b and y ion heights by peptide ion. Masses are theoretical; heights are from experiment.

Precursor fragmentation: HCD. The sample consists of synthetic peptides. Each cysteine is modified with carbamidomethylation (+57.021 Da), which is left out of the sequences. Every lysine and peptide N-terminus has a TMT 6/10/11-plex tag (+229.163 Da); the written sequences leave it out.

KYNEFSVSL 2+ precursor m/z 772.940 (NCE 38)
  132.102 [4] (y1)
  219.134 [14] (y2)
  497.292 [58] (b4 2+)
  570.826 [56] (b5 2+)
  587.428 [6] (b1)
  614.342 [100] (b6 2+)
  663.877 [16] (b7 2+)
  707.393 [11] (b8 2+)
  750.491 [2] (b2)
  864.534 [3] (b3)
  993.577 [5] (b4)
  1140.645 [3] (b5)
  1227.677 [5] (b6)

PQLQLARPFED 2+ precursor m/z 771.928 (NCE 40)
  327.223 [5] (b1)
  410.156 [8] (y3)
  455.282 [81] (b2)
  507.209 [40] (y4)
  518.827 [26] (b7 2+)
  568.366 [59] (b3)
  663.310 [10] (y5)
  696.424 [100] (b4)
  705.409 [14] (b10 2+)
  734.347 [6] (y6)
  809.508 [48] (b5)
  847.431 [17] (y7)
  880.545 [30] (b6)
  975.489 [12] (y8)
  1088.573 [17] (y9)
  1216.632 [7] (y10)

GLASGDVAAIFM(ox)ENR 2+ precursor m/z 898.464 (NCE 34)
  175.119 [32] (y1)
  287.192 [39] (b1)
  289.162 [53] (y2)
  400.276 [61] (b2)
  418.204 [8] (y3)
  471.313 [51] (b3)
  558.345 [24] (b4)
  565.240 [4] (y4)
  615.366 [6] (b5)
  712.308 [7] (y5)
  730.393 [100] (b6)
  825.392 [6] (y6)
  829.462 [26] (b7)
  896.429 [4] (y7)
  900.499 [32] (b8)
  967.467 [6] (y8)
  971.536 [50] (b9)
  1066.535 [19] (y9)
  1084.620 [35] (b10)
  1231.688 [9] (b11)
  1238.583 [5] (y11)
  1325.615 [6] (y12)
  1396.653 [4] (y13)

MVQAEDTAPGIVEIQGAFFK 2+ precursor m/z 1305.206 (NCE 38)
  361.211 [100] (b1)
  376.276 [68] (y1)
  460.279 [67] (b2)
  523.344 [47] (y2)
  588.338 [81] (b3)
  659.375 [45] (b4)
  670.413 [45] (y3)
  741.450 [19] (y4)
  788.417 [34] (b5)
  798.471 [50] (y5)
  903.444 [87] (b6)
  926.530 [33] (y6)
  1004.492 [48] (b7)
  1039.614 [16] (y7)
  1075.529 [52] (b8)
  1168.656 [12] (y8)
  1229.603 [10] (b10)
  1267.725 [6] (y9)
  1342.687 [4] (b11)
  1380.809 [4] (y10)
  1534.883 [16] (y12)

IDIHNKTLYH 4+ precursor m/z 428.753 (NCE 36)
  156.077 [62] (y1)
  319.140 [14] (y2)
  343.254 [8] (b1)
  354.716 [7] (b4 2+)
  381.215 [12] (y7 3+)
  393.913 [9] (b6 3+)
  411.737 [8] (b5 2+)
  418.910 [1] (y8 3+)
  427.596 [6] (b7 3+)
  445.768 [2] (y5 2+)
  458.281 [100] (b2)
  465.290 [1] (b8 3+)
  502.790 [9] (y6 2+)
  519.645 [1] (b9 3+)
  533.272 [2] (y4)
  571.365 [25] (b3)
  590.366 [1] (b6 2+)

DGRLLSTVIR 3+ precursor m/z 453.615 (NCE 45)
  175.119 [100] (y1)
  279.664 [19] (b3 2+)
  288.203 [12] (y2)
  345.197 [21] (b1)
  387.271 [9] (y3)
  392.748 [4] (b5 2+)
  402.219 [10] (b2)
  436.264 [9] (b6 2+)
  486.787 [12] (b7 2+)
  488.319 [11] (y4)
  507.825 [14] (y9 2+)
  536.322 [3] (b8 2+)
  558.320 [3] (b3)
  575.351 [34] (y5)
  688.435 [20] (y6)
  801.519 [10] (y7)
  972.568 [2] (b7)

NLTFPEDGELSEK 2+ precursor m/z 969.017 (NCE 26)
  344.213 [29] (b1)
  376.276 [30] (y1)
  457.297 [41] (b2)
  505.318 [10] (y2)
  558.345 [60] (b3)
  592.350 [17] (y3)
  616.814 [4] (y9 2+)
  690.348 [3] (y10 2+)
  705.413 [100] (b4)
  834.477 [3] (y5)
  891.498 [83] (y6)
  931.509 [10] (b6)
  1006.525 [12] (y7)
  1046.536 [57] (b7)
  1103.557 [1] (b8)
  1135.568 [4] (y8)
  1232.600 [86] (b9)
  1345.684 [4] (b10)
  1379.689 [21] (y10)
  1432.716 [2] (b11)
  1480.737 [16] (y11)
  1561.758 [6] (b12)
  1593.821 [5] (y12)

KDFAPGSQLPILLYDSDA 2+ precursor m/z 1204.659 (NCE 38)
  205.082 [3] (y2)
  292.114 [3] (y3)
  407.141 [1] (y4)
  570.204 [2] (y5)
  587.428 [9] (b1)
  701.908 [100] (b9 2+)
  750.435 [16] (b10 2+)
  806.977 [18] (b11 2+)
  849.523 [17] (b3)
  863.519 [4] (b12 2+)
  920.561 [41] (b4)
  1074.635 [3] (b6)
  1161.667 [7] (b7)
  1289.725 [17] (b8)
  1402.809 [12] (b9)
  1612.946 [1] (b11)

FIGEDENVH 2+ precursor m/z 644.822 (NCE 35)
  156.077 [100] (y1)
  255.145 [8] (y2)
  369.188 [4] (y3)
  377.239 [13] (b1)
  490.323 [12] (b2)
  498.231 [2] (y4)
  547.344 [5] (b3)
  676.387 [20] (b4)
  791.414 [28] (b5)
  920.456 [27] (b6)
  1034.499 [57] (b7)
  1133.568 [15] (b8)

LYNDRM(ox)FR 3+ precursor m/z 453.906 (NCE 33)
  175.119 [62] (y1)
  313.166 [48] (y4 2+)
  322.187 [48] (y2)
  343.254 [100] (b1)
  446.248 [67] (b5 2+)
  469.223 [19] (y3)
  506.318 [81] (b2)
  509.232 [10] (y7 2+)
  519.766 [19] (b6 2+)
  593.300 [19] (b7 2+)
  620.361 [33] (b3)
  735.387 [76] (b4)